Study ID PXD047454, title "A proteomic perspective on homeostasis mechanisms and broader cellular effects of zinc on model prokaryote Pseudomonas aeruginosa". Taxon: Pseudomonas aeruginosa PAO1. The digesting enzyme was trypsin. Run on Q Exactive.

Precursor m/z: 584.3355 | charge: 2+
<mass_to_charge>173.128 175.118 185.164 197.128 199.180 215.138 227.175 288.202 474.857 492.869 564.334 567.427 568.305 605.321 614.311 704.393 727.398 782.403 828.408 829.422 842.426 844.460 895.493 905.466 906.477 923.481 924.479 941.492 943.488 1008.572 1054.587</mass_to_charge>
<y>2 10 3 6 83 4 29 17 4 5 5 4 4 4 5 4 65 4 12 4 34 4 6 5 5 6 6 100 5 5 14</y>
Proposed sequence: no peptide assigned